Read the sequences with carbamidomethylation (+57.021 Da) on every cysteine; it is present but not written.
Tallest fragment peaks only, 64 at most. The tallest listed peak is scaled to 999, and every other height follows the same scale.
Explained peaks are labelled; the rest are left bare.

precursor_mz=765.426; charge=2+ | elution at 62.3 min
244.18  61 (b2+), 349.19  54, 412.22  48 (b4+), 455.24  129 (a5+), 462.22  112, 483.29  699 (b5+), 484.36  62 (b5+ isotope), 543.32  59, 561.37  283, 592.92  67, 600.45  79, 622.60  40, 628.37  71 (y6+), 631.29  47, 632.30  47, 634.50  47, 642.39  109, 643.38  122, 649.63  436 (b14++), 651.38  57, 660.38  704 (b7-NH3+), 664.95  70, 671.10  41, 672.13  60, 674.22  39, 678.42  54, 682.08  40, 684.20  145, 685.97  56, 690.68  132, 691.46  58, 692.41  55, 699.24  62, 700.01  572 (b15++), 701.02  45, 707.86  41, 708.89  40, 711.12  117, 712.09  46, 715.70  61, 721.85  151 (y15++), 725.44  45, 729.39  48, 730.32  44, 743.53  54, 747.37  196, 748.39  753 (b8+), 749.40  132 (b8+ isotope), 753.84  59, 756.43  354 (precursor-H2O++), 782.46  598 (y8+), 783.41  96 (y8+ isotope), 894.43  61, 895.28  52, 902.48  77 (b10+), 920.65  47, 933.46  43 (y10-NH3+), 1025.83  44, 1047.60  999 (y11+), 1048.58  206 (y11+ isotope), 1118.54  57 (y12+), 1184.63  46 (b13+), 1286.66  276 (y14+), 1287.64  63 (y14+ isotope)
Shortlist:
  SRPAAPPAPGPGQLTL: 99%
Modifications: none
Elemental formula: C68H112N20O20
Protein match: Synaptic vesicle membrane protein VAT-1 homolog (VAT1, Q99536)
Location: 66-81
Taxon: Homo sapiens
Neutral mass: 1528.837 Da
Peptide ends: one end was not made by the enzyme
Order not fixed by the main ion series: P3-A4, P6-A8, P9-G10, P11-Q13

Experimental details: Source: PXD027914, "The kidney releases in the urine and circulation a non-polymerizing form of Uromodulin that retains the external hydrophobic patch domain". The specimen is from Homo sapiens. Conditions of this sample: method: Orbitrap Fusion Lumos, chymotrypsin digest, CID. Digestion of the proteins employed chymotrypsin. Fragmentation = CID. Expect fragment mass errors of up to 0.5 m/z.